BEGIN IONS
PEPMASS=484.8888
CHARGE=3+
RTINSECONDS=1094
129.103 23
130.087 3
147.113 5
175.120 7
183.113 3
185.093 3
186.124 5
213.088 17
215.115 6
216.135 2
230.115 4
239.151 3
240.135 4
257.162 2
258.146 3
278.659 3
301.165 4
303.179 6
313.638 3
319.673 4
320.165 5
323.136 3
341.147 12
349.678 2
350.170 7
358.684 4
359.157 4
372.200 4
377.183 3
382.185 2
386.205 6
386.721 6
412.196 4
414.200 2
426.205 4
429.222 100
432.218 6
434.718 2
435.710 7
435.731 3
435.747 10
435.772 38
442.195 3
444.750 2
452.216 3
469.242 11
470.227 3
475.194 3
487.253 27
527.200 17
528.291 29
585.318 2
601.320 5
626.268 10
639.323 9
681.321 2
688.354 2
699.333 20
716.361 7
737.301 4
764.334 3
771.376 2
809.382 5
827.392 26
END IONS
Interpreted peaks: 175.120 is y1; 185.093 is b3-NH3^2+; 213.088 is PD internal; 215.115 is y4-H3PO4^2+; 239.151 is b2-H2O; 240.135 is b2-NH3; 257.162 is b2; 303.179 is y2; 313.638 is y5^2+; 341.147 is PDQ internal; 350.170 is b6^2+; 359.157 is QET internal; 372.200 is y3-H3PO4; 386.205 is b3; 414.200 is b7^2+; 429.222 is y4-H3PO4; 434.718 is y8-H3PO4^2+; 442.195 is TPDQ internal; 469.242 is b4-H2O; 470.227 is b4-NH3; 475.194 is y8-NH3^2+; 487.253 is b4; 527.200 is y4; 528.291 is y5-H3PO4; 626.268 is y5; 681.321 is b6-H2O; 699.333 is b6; 737.301 is y6-NH3; 771.376 is y7-H3PO4; 809.382 is b7-H2O; 827.392 is b7
Best hit: KQETPDQVGS[Phospho]QR
Assignment confidence: 0.99
Precursor mass error: +2.7 ppm
Share of listed intensity explained: 65%
Bonds covered: 8 of 11
Species: Homo sapiens
Measured neutral mass: 1451.645 Da

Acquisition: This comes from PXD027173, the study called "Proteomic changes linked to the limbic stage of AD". Taxonomy: Homo sapiens. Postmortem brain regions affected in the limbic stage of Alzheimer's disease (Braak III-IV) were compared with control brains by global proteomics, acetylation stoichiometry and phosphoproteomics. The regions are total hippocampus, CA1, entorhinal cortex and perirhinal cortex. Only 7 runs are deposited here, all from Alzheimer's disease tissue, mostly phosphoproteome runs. The sample: material: brain tissue, perirhinal cortex; clinical group: Alzheimer's disease (Braak stage III-IV); extract: Fe(III)-IMAC phosphopeptide enrichment. Protein digestion was performed with trypsin. Fragmentation by HCD; spectra measured on Q Exactive HF.